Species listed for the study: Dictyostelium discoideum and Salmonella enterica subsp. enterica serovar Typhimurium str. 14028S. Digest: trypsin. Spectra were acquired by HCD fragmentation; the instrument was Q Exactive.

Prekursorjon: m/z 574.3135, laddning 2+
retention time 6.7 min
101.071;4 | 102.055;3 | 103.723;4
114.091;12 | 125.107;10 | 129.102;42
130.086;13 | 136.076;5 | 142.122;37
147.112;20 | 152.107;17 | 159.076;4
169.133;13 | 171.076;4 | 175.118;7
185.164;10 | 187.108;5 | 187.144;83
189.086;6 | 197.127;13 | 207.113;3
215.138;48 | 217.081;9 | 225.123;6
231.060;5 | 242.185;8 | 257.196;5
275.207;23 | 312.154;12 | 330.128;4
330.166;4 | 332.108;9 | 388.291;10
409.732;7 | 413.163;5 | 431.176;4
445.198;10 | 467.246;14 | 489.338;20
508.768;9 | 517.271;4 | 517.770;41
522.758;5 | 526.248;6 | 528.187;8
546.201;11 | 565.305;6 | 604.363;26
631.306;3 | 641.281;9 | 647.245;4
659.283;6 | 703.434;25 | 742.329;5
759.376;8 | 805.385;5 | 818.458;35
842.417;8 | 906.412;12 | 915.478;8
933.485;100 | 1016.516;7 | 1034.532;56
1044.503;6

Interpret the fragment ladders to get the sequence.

Precursor neutral mass is 1146.612 Da (m/z 574.3135, charge state 2+).

y fragments, read from the C-terminus, starting with one water and one proton (19.018):
y1 147.112: +128.094 = K
y2 275.207: +128.095 = K
y3 388.291: +113.084 = L/I
y4 489.338: +101.047 = T
y5 604.363: +115.025 = D
y6 703.434: +99.071 = V
y7 818.458: +115.024 = D
y8 933.485: +115.027 = D
y9 1034.532: +101.047 = T
MH+ exceeds the last y ion by 113.09, corresponding to L/I

Series: b; read from: N-terminus; start: a proton (1.007):
b2 215.138: +214.131 = tentatively L/I + T, order unknown
b3 330.166: +115.028 = D
b 659.283: +329.117 = an unassigned stretch

The peptide that matches is LTDDVDTLKK, with a calculated mass of 1146.613 Da. These steps cannot tell L from I.

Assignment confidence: very strong
Marked peaks:
- y1-H2O, 129.10
- y1-NH3, 130.09
- y1, 147.11
- a2, 187.14
- int(TD-CO), 189.09
- b2-H2O, 197.13
- b2, 215.14
- int(TD), 217.08
- int(DD), 231.06
- int(LK), 242.19
- y2-H2O, 257.20
- y2, 275.21
- b3-H2O, 312.15
- int(DDV), 330.13
- b3, 330.17
- int(TDD), 332.11
- y3, 388.29
- y7^2, 409.73
- int(TDDV), 431.18
- y8^2, 467.25
- y4, 489.34
- y9-H2O^2, 508.77
- y9^2, 517.77
- b5-H2O, 526.25
- p-H2O^2, 565.31
- y5, 604.36
- b6-H2O, 641.28
- b6, 659.28
- y6, 703.43
- b7-H2O, 742.33
- y7, 818.46
- y8-H2O, 915.48
- y8, 933.49
- y9-H2O, 1016.52
- y9, 1034.53